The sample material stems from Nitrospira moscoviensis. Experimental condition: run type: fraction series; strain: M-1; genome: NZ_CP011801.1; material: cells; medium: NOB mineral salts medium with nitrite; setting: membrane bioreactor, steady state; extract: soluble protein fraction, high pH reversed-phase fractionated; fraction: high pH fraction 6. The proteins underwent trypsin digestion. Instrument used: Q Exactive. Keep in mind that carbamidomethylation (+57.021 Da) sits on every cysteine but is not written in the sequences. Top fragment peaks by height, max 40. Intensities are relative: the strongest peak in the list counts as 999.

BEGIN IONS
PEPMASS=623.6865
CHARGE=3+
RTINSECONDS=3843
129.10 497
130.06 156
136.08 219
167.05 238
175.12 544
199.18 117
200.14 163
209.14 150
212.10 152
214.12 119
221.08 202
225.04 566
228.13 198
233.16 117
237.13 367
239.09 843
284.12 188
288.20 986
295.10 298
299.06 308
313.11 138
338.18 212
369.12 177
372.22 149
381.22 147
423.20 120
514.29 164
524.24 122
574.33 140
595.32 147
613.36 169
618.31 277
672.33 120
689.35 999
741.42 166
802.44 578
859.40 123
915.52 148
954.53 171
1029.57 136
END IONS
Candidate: TKGNLVQVNLLANTDLR 0.99
Modified residues: none
Chemical formula: C80H141N25O26
Share of listed intensity explained: 46%
From protein: Multidrug efflux system protein (NITMOv2_0022, A0A0K2G680)
Location: 221-237
Explained peaks: 175.12 = y1 | 288.20 = y2 | 618.31 = y5 | 689.35 = y6 | 802.44 = y7 | 915.52 = y8 | 1029.57 = y9 | 514.29 = b5 | 613.36 = b6 | 741.42 = b7 | 954.53 = b9 | 672.33 = y6-NH3 | 200.14 = internal NL-CO | 214.12 = internal VN | 228.13 = internal NL